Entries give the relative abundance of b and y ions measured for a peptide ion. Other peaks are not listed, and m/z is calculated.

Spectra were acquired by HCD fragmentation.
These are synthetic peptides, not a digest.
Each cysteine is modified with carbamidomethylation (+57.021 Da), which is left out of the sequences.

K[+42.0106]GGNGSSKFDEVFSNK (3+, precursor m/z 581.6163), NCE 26
147.113	11	y1
228.134	13	b2
261.156	4	y2
285.156	4	b3
348.188	11	y3
399.199	5	b4
453.227	4	b9 2+
495.256	22	y4
510.741	17	b10 2+
557.282	3	y9 2+
594.325	11	y5
600.798	9	y10 2+
624.796	5	b12 2+
644.314	10	y11 2+
672.825	20	y12 2+
723.367	15	y6
729.847	4	y13 2+
741.847	3	b14 2+
758.357	49	y14 2+
786.868	100	y15 2+
838.394	24	y7
985.463	24	y8
1149.517	4	b11

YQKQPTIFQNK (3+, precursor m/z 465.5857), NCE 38
147.113	21	y1
195.111	12	y3 2+
261.156	100	y2
292.129	42	b2
323.171	8	b5 2+
389.214	33	y3
420.224	17	b3
536.283	71	y4
548.283	38	b4
649.367	25	y5
750.414	8	y6
847.467	21	y7

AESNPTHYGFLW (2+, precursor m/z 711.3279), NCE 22
201.087	31	b2
205.097	100	y1
288.119	8	b3
318.181	49	y2
402.162	12	b4
465.250	2	y3
499.215	1	b5
510.751	6	y8 2+
522.271	2	y4
552.741	20	b10 2+
567.772	2	y9 2+
609.283	39	b11 2+
611.288	16	y10 2+
675.809	2	y11 2+
685.334	6	y5
737.321	9	b7
822.393	4	y6
900.385	7	b8
923.441	3	y7
957.406	7	b9
1020.494	45	y8
1104.474	62	b10
1134.537	7	y9
1217.559	92	b11
1221.569	22	y10

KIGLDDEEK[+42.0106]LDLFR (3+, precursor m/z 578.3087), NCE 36
175.119	20	y1
242.186	3	b2
299.208	2	b3
322.187	17	y2
412.292	5	b4
417.248	3	y6 2+
435.271	62	y3
527.319	11	b5
550.298	100	y4
642.346	21	b6
663.382	91	y5
771.388	12	b7
833.488	26	y6
900.431	14	b8
962.531	6	y7
1070.536	9	b9

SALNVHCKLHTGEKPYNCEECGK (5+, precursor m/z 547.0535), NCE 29
147.113	19	y1
159.076	90	b2
204.134	18	y2
272.160	4	b3
364.165	28	y3
386.203	3	b4
391.644	10	y6 2+
493.208	20	y4
570.240	24	y14 3+
578.724	16	y9 2+
580.803	6	b10 2+
622.250	17	y5
642.771	6	y10 2+
650.633	4	y16 3+
703.977	55	y17 3+
707.292	7	y11 2+
735.803	30	y12 2+
749.663	100	y18 3+
782.281	35	y6
782.686	42	y19 3+
786.327	52	y13 2+
820.700	27	y20 3+
854.856	19	y14 2+
911.398	12	y15 2+
1055.461	12	y17 2+
1156.440	26	y9
1835.922	4	b16

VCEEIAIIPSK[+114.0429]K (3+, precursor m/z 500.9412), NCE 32
260.106	3	b2
287.171	20	y4 2+
343.713	2	y5 2+
389.149	3	b3
389.251	9	y2
476.283	12	y3
518.192	8	b4
573.336	100	y4
631.276	8	b5
686.420	9	y5
702.313	31	b6
799.504	2	y6
815.397	8	b7
870.541	1	y7

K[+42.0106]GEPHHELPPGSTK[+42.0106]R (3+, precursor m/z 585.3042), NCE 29
175.119	2	y1
228.134	5	b2
344.193	18	y6 2+
357.177	9	b3
364.677	4	b6 2+
392.719	100	y7 2+
429.199	33	b7 2+
485.741	33	b8 2+
533.304	2	y4
534.267	12	b9 2+
582.312	2	y10 2+
590.326	10	y5
591.289	7	b5
687.378	55	y6
699.368	4	y12 2+
728.347	3	b6
784.431	41	y7
792.400	5	y14 2+
857.390	11	b7
897.515	4	y8
970.474	39	b8
1026.558	2	y9

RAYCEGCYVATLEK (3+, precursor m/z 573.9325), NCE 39
147.113	46	y1
228.146	21	b2
276.123	12	b4 2+
276.155	57	y2
340.645	12	b5 2+
369.155	3	b6 2+
389.239	36	y3
391.209	86	b3
490.287	52	y4
551.240	98	b4
561.324	100	y5
660.393	61	y6
680.282	70	b5
737.304	92	b6
823.456	28	y7
897.334	68	b7
983.487	3	y8
1060.397	25	b8